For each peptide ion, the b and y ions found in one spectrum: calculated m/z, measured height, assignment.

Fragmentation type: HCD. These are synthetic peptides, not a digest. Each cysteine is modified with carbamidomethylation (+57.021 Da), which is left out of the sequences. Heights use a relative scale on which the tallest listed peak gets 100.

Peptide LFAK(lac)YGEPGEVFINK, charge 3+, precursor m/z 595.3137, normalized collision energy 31
147.11|19 [y(1)]
261.16|65 [y(2)]
261.16|65 [y(4)²⁺]
261.16|65 [b(2)]
310.69|1 [y(5)²⁺]
348.19|1 [b(5)²⁺]
374.24|13 [y(3)]
376.70|1 [b(6)²⁺]
452.25|100 [y(8)²⁺]
521.31|31 [y(4)]
532.31|19 [b(4)]
620.38|23 [y(5)]
626.81|1 [y(11)²⁺]
632.32|1 [b(11)²⁺]
695.38|6 [b(5)]
705.85|2 [b(12)²⁺]
749.42|18 [y(6)]
752.40|15 [b(6)]
762.39|1 [y(13)²⁺]
762.39|1 [b(13)²⁺]
806.44|31 [y(7)]
881.44|7 [b(7)]
903.49|43 [y(8)]
978.49|1 [b(8)]
1035.51|1 [b(9)]
1089.56|1 [y(10)]
1164.56|2 [b(10)]
1252.62|1 [y(11)]

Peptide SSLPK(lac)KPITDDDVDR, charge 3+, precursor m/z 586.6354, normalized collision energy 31
175.07|26 [b(2)]
175.12|54 [y(1)]
288.16|2 [b(3)]
290.15|1 [y(2)]
357.21|3 [b(6)²⁺]
389.21|12 [y(3)]
405.74|1 [b(7)²⁺]
418.18|5 [y(7)²⁺]
504.24|11 [y(4)]
512.81|12 [b(9)²⁺]
523.24|1 [y(9)²⁺]
570.32|23 [b(10)²⁺]
585.32|2 [b(5)]
619.27|14 [y(5)]
685.35|3 [b(12)²⁺]
687.35|8 [y(11)²⁺]
734.30|13 [y(6)]
734.88|2 [b(13)²⁺]
735.88|100 [y(12)²⁺]
792.42|8 [y(13)²⁺]
835.34|29 [y(7)]
835.93|1 [y(14)²⁺]
948.43|4 [y(8)]
1045.48|78 [y(9)]
1173.57|15 [y(10)]
1373.69|1 [y(11)]

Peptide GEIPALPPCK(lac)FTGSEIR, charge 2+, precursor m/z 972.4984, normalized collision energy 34
175.12|65 [y(1)]
187.07|39 [b(2)]
288.20|30 [y(2)]
300.16|31 [b(3)]
397.21|10 [b(4)]
468.25|100 [b(5)]
561.30|12 [y(5)]
581.33|27 [b(6)]
809.42|14 [y(7)]
1009.53|12 [y(8)]

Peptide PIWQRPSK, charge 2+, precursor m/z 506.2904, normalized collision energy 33
147.11|2 [y(1)]
211.14|18 [b(2)]
234.14|1 [y(2)]
331.20|4 [y(3)]
341.20|1 [b(5)²⁺]
389.72|1 [b(6)²⁺]
397.22|2 [b(3)]
401.22|7 [y(6)²⁺]
457.76|5 [y(7)²⁺]
487.30|6 [y(4)]
525.28|1 [b(4)]
615.36|17 [y(5)]
681.38|2 [b(5)]
801.44|100 [y(6)]
865.47|1 [b(7)]
914.52|25 [y(7)]

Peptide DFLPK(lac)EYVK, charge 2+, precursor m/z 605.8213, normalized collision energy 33
147.11|10 [y(1)]
246.18|3 [y(2)]
263.10|54 [b(2)]
376.19|2 [b(3)]
409.24|5 [y(3)]
418.23|40 [y(6)²⁺]
474.77|6 [y(7)²⁺]
538.29|9 [y(4)]
738.40|9 [y(5)]
835.46|100 [y(6)]
948.54|14 [y(7)]

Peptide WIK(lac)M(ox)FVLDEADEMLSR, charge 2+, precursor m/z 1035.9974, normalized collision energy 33
175.12|49 [y(1)]
262.15|6 [y(2)]
506.28|15 [y(4)]
635.32|53 [y(5)]
750.35|19 [y(6)]
821.38|40 [y(7)]
950.42|75 [y(8)]
1065.45|100 [y(9)]
1178.54|80 [y(10)]
1277.60|44 [y(11)]
1424.67|9 [y(12)]

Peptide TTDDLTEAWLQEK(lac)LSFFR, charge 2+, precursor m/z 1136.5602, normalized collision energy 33
175.12|40 [y(1)]
203.10|30 [b(2)]
318.13|14 [b(3)]
322.19|16 [y(2)]
433.16|46 [b(4)]
469.26|21 [y(3)]
546.24|12 [b(5)]
556.29|49 [y(4)]
669.37|31 [y(5)]
869.49|43 [y(6)]
998.53|43 [y(7)]
1126.59|75 [y(8)]
1239.67|100 [y(9)]
1425.75|89 [y(10)]
1496.79|64 [y(11)]
1625.83|31 [y(12)]
1726.88|30 [y(13)]

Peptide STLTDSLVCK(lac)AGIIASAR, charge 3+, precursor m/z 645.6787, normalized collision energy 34
175.12|13 [y(1)]
189.09|10 [b(2)]
246.16|5 [y(2)]
259.16|2 [y(5)²⁺]
302.17|2 [b(3)]
333.19|13 [y(3)]
403.22|4 [b(4)]
404.23|41 [y(4)]
479.79|1 [y(9)²⁺]
517.31|62 [y(5)]
518.25|3 [b(5)]
605.28|4 [b(6)]
630.39|15 [y(6)]
687.41|100 [y(7)]
718.36|5 [b(7)]
758.45|65 [y(8)]
817.43|7 [b(8)]
958.57|22 [y(9)]

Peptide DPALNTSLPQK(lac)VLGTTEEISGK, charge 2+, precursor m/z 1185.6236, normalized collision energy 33
147.11|21 [y(1)]
213.09|15 [b(2)]
284.12|86 [b(3)]
397.21|35 [b(4)]
612.30|18 [b(6)]
763.38|12 [y(7)]
921.45|36 [y(9)]
1034.54|32 [y(10)]
1133.60|27 [y(11)]
1558.83|100 [y(14)]

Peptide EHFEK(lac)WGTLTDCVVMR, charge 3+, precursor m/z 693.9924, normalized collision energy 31
175.12|100 [y(1)]
267.11|32 [b(2)]
306.16|26 [y(2)]
405.23|47 [y(3)]
414.18|22 [b(3)]
465.21|3 [b(6)²⁺]
493.72|4 [b(7)²⁺]
504.30|45 [y(4)]
543.22|12 [b(4)]
544.25|12 [b(8)²⁺]
651.31|2 [b(10)²⁺]
743.34|38 [b(5)]
880.40|5 [y(7)]
929.42|15 [b(6)]
986.44|21 [b(7)]
1151.55|9 [y(10)]
1337.63|4 [y(11)]

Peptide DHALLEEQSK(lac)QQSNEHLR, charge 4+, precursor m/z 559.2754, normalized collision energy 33
175.12|31 [y(1)]
213.13|3 [y(3)²⁺]
253.09|39 [b(2)]
275.65|1 [b(5)²⁺]
277.66|1 [y(4)²⁺]
288.20|23 [y(2)]
324.13|83 [b(3)]
334.68|3 [y(5)²⁺]
340.17|2 [b(6)²⁺]
378.19|12 [y(6)²⁺]
404.54|6 [y(9)³⁺]
404.70|4 [b(7)²⁺]
425.26|31 [y(3)]
433.55|5 [y(10)³⁺]
437.21|100 [b(4)]
442.22|5 [y(7)²⁺]
506.25|10 [y(8)²⁺]
512.24|1 [b(9)²⁺]
519.25|1 [y(12)³⁺]
550.30|66 [b(5)]
554.30|16 [y(4)]
606.31|20 [y(9)²⁺]
612.30|1 [b(10)²⁺]
649.83|33 [y(10)²⁺]
661.34|3 [y(16)³⁺]
668.35|18 [y(5)]
679.34|58 [b(6)]
713.86|4 [y(11)²⁺]
755.38|51 [y(6)]
778.38|2 [y(12)²⁺]
808.38|21 [b(7)]
842.90|1 [y(13)²⁺]
883.44|47 [y(7)]
905.42|2 [b(15)²⁺]
936.44|6 [b(8)]
1011.50|41 [y(8)]
1023.47|5 [b(9)]
1211.61|4 [y(9)]
1298.64|3 [y(10)]